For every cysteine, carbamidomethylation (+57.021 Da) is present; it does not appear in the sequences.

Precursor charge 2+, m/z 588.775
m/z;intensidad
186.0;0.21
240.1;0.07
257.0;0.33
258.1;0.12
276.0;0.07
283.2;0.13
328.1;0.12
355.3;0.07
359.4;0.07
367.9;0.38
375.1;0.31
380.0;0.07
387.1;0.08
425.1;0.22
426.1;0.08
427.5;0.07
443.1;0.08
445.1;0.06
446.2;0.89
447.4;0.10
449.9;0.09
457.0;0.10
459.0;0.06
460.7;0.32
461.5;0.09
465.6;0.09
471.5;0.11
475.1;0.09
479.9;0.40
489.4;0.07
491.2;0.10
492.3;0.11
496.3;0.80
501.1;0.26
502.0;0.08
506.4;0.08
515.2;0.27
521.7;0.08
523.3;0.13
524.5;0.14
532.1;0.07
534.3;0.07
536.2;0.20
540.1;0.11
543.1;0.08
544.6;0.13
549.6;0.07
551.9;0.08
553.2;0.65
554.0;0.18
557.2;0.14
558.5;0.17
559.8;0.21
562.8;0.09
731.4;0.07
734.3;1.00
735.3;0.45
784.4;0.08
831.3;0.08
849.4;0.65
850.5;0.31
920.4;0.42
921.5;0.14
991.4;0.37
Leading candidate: ANAADCKARAE, 99%
PTMs: only the fixed ones
Elemental formula: C45H77N17O18S
Theoretical neutral mass: 1175.5353 Da
Intensity explained: 68%
Cleavages seen: 9 of 10
Protein's organism: Schizosaccharomyces pombe
Order not shown by the fragments: C6-K7
Annotated peaks: b2 at 186.0, b3-17 at 240.1, b3 at 257.0, b4 at 328.1, y6^2 at 367.9, y3 at 375.1, b5-18 or y7^2 at 425.1, b5 at 443.1, y4 at 446.2, y4 13C at 447.4, y8^2 at 460.7, b9^2 at 479.9, y9^2 at 496.3, b10^2 at 515.2, y10^2 at 553.2, y5-17 at 557.2, b7 at 731.4, y6 at 734.3, y6 13C at 735.3, y7-18 at 831.3, y7 at 849.4, y7 13C at 850.5, y8 at 920.4, y8 13C at 921.5, y9 at 991.4

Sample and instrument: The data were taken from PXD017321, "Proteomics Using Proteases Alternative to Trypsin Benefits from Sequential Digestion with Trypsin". The origin of the sample is Schizosaccharomyces pombe OY26. The sample: strain: oy26; material: whole cell lysate; extract: in-gel digest with GluC. Enzyme: Glu-C. These are CID spectra acquired on LTQ Orbitrap Elite. Fragment tolerance: 0.5 m/z.